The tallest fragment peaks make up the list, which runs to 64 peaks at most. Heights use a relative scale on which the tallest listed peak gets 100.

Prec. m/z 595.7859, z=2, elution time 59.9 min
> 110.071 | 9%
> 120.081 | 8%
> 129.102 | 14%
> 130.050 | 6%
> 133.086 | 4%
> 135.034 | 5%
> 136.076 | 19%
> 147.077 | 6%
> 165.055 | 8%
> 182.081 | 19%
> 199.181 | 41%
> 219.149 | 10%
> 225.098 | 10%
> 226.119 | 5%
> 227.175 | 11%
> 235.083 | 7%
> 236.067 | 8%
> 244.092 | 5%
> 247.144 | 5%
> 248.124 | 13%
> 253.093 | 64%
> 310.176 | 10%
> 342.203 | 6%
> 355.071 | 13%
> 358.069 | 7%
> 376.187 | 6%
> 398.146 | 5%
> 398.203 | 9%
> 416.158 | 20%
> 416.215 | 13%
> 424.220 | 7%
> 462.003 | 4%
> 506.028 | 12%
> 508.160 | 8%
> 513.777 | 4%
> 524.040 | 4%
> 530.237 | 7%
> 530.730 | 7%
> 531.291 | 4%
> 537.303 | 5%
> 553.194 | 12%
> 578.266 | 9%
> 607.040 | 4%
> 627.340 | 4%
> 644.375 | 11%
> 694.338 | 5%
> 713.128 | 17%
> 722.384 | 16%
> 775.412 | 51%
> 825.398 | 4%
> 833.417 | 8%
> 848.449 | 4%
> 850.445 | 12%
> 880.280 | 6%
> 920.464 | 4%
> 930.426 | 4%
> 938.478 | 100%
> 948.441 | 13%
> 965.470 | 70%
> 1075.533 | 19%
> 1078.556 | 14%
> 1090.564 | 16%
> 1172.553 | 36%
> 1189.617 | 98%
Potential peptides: {"DHYMLRENL": 0.99}
Modifications: none | Chemical formula: C51H79N15O16S | Explained intensity: 35% | Backbone bonds with an ion: 6 of 8 | Protein match: Integrin beta-4 (ITGB4, P16144) | Protein positions: 760-768 | Organism: Homo sapiens | Observed mass: 1189.557 Da | Residues whose order the peaks leave open: R6-N8
Ions assigned:
> 110.071 | 9% (imm H)
> 120.081 | 8% (none)
> 129.102 | 14% (none)
> 130.050 | 6% (none)
> 133.086 | 4% (none)
> 135.034 | 5% (none)
> 136.076 | 19% (imm Y)
> 147.077 | 6% (none)
> 165.055 | 8% (none)
> 182.081 | 19% (none)
> 199.181 | 41% (none)
> 219.149 | 10% (none)
> 225.098 | 10% (a2)
> 226.119 | 5% (none)
> 227.175 | 11% (none)
> 235.083 | 7% (b2-H2O)
> 236.067 | 8% (none)
> 244.092 | 5% (none)
> 247.144 | 5% (none)
> 248.124 | 13% (none)
> 253.093 | 64% (b2)
> 310.176 | 10% (none)
> 342.203 | 6% (none)
> 355.071 | 13% (none)
> 358.069 | 7% (none)
> 376.187 | 6% (none)
> 398.146 | 5% (b3-H2O)
> 398.203 | 9% (none)
> 416.158 | 20% (b3)
> 416.215 | 13% (none)
> 424.220 | 7% (none)
> 462.003 | 4% (none)
> 506.028 | 12% (none)
> 508.160 | 8% (none)
> 513.777 | 4% (none)
> 524.040 | 4% (none)
> 530.237 | 7% (b8^2)
> 530.730 | 7% (none)
> 531.291 | 4% (y4)
> 537.303 | 5% (none)
> 553.194 | 12% (none)
> 578.266 | 9% (none)
> 607.040 | 4% (none)
> 627.340 | 4% (y5-NH3)
> 644.375 | 11% (y5)
> 694.338 | 5% (none)
> 713.128 | 17% (none)
> 722.384 | 16% (none)
> 775.412 | 51% (y6)
> 825.398 | 4% (none)
> 833.417 | 8% (none)
> 848.449 | 4% (none)
> 850.445 | 12% (none)
> 880.280 | 6% (none)
> 920.464 | 4% (y7-H2O)
> 930.426 | 4% (none)
> 938.478 | 100% (y7)
> 948.441 | 13% (none)
> 965.470 | 70% (none)
> 1075.533 | 19% (y8)
> 1078.556 | 14% (none)
> 1090.564 | 16% (none)
> 1172.553 | 36% (none)
> 1189.617 | 98% (none)
Another precursor seems to contribute: LLDQGQLNKY, charge 2, m/z 596.32; its peaks: 182.081 [y1], 227.175 [b2], 310.176 [y2], 342.203 [b3], 424.220 [y3], 537.303 [y4], 722.384 [y6], 850.445 [y7], 965.470 [y8], 1078.556 [y9]

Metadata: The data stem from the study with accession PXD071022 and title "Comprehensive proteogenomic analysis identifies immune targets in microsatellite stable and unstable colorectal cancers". The biological source of the sample is Homo sapiens. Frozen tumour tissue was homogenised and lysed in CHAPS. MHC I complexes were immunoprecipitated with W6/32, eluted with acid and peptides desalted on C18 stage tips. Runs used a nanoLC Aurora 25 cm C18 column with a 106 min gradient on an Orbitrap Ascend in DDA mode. The sample: material: primary tumor tissue (colon); clinical group: colorectal adenocarcinoma; extract: HLA class I peptides (W6/32 immunoprecipitation). No digest: the peptides were measured without adding a protease. The peptides were measured on Orbitrap Ascend.